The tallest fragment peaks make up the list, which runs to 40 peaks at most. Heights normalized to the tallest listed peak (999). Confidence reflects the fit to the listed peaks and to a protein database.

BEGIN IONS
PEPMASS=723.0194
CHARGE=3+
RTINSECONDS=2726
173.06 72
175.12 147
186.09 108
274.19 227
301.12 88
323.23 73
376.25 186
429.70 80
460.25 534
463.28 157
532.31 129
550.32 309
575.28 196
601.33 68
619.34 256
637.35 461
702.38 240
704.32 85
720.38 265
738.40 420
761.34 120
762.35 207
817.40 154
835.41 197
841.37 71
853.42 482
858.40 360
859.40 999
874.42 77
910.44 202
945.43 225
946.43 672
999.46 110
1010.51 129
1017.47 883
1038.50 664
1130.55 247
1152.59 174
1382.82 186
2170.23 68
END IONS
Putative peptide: [+304.2071]-ASSSTDGQLASPGEN[+0.9840]GEVR (0.99)
Chemical formula: C81[13C]7H144N24[15N]2O37
Monoisotopic mass: 2166.0361 Da
Precursor mass error: +0.1 ppm
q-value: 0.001
Protein's organism: Rattus norvegicus
Stretches of unproven order: L9-A10, G16-E17
Ions assigned: y1 = 175.12, y2 = 274.19, y4 = 460.25, y5 = 575.28, y6 = 704.32, y7 = 761.34, y8 = 858.40, y8++ = 429.70, y9 = 945.43, b1 = 376.25, b2 = 463.28, b3 = 550.32, b4 = 637.35, b5 = 738.40, b6 = 853.42, b7 = 910.44, b8 = 1038.50, y8-NH3 = 841.37, b3-H2O = 532.31, b4-H2O = 619.34, b5-H2O = 720.38, b6-H2O = 835.41, a8 = 1010.51, internal-DG = 173.06, internal-GQ = 186.09, internal-DGQ = 301.12

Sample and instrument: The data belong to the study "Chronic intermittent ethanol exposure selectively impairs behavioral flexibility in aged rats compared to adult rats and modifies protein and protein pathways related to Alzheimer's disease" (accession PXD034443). The sample is from Rattus norvegicus. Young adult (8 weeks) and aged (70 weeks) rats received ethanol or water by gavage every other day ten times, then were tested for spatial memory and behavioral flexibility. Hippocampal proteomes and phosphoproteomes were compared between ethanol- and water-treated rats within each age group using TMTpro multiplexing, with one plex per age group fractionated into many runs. Sample details: material: hippocampus; time: young adult (8 weeks old at start); tmt mix: ethanol gavage and water gavage rats; fraction: 4. The proteins were cleaved with trypsin. Data acquired on Q Exactive HF.